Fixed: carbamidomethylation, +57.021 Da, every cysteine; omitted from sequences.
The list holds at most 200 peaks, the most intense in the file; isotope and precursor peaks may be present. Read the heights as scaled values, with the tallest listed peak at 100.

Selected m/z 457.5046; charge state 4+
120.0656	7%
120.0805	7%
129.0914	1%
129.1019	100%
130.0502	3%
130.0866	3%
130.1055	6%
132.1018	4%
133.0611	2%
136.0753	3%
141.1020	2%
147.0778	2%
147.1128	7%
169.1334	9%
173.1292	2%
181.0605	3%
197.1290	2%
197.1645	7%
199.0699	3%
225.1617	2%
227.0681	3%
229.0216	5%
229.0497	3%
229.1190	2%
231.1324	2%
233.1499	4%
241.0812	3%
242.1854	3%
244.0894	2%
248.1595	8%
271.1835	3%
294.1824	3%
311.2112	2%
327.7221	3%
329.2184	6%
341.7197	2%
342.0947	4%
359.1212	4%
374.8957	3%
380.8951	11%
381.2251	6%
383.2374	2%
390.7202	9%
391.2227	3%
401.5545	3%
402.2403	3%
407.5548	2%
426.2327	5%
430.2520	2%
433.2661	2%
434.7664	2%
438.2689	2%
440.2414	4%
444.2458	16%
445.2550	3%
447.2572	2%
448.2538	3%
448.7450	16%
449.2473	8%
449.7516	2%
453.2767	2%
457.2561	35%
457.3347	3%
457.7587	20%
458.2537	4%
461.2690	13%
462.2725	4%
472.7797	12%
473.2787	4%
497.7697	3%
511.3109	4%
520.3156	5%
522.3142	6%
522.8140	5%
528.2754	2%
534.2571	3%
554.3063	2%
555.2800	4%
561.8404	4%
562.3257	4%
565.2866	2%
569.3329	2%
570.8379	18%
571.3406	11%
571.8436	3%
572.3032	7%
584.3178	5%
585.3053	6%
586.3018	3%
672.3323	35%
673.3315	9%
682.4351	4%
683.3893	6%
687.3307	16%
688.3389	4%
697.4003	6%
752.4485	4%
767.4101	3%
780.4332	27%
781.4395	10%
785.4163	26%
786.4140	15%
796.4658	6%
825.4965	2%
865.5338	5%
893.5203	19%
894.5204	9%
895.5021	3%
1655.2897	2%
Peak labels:
y(1) +T 120.0656
y(2) +K 248.1595
y(8)(2+) 472.7797
y(9)(2+) +V 522.3142
y(10)(2+) +P 570.8379
y(10)(3+) 380.8951
b(3) +KSL 329.2184
b(4) +D 444.2458
b(5) +Q 572.3032
b(6) +D 687.3307
y(2)-NH3 231.1324
y(10)-H2O(2+) 561.8404
y(10)-NH3(2+) 562.3257
b(3)-H2O 311.2112
b(4)-H2O 426.2327
b(5)-NH3 555.2800
DQD internal 359.1212
y(8)(2+) isotope 473.2787
y(9)(2+) isotope 522.8140
y(10)(2+) isotope 571.3406
y(10)(2+) 2nd isotope 571.8436
b(6) isotope 688.3389
Match: KSLDQDPVVRAQEIKT
Confidence: almost certain, 98%
Not ruled out: nothing close
PTMs: none
Chemical formula: C78H135N23O27
Matched intensity: 21%
Taxon: Homo sapiens
Measured neutral mass: 1825.989 Da
Order not shown by the fragments: K1-L3, V9-I14
Another precursor seems to contribute: KLSGFSFK (2+), giving y(1) 147.1128, b(2) 242.1854, y(2) 294.1824, y(5) 585.3053, y(6) 672.3323, b(7) 767.4101, y(7) 785.4163

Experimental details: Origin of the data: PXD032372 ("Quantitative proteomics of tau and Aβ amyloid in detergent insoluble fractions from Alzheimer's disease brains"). The sample was prepared from Homo sapiens. Sarkosyl-insoluble pellets from frontal cortex of Alzheimer's disease brains were analysed by quantitative proteomics to measure amyloid-beta and tau peptides and their modifications. All runs are from AD brains; there is no control group. Sample details: material: frontal cortex; clinical group: Alzheimer's disease. The peptides result from digestion with Lys-N. MS instrument: Orbitrap Eclipse | fragmentation: HCD.